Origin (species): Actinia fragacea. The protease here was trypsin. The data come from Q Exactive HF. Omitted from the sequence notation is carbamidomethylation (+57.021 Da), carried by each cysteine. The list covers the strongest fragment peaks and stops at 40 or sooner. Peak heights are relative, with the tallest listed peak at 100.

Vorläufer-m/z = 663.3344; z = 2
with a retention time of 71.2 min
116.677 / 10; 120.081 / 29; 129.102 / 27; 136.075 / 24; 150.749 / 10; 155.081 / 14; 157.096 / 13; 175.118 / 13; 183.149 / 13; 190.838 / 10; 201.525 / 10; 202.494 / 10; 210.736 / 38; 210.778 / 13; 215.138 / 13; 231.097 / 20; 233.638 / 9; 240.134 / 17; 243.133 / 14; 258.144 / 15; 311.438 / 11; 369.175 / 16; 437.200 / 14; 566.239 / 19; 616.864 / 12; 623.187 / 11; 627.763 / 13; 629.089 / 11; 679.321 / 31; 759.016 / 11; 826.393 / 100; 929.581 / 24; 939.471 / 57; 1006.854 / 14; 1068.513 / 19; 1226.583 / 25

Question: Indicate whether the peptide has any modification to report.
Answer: Negative.

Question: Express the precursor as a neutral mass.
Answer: M = (m/z − 1.00728) × 2 = 1324.654 Da.

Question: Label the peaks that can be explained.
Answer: 120.081 [imm(F)], 129.102 [a2], 157.096 [b2], 175.118 [y1], 215.138 [internal EI-CO], 231.097 [internal TE], 240.134 [b3-H2O], 243.133 [internal EI], 258.144 [b3], 369.175 [b4-H2O], 437.200 [y3], 566.239 [y4], 679.321 [y5], 826.393 [y6], 939.471 [y7], 1068.513 [y8], 1226.583 [y10]

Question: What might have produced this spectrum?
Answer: VGTEIFLEMMR (99%)

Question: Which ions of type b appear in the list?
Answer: b2 and b3.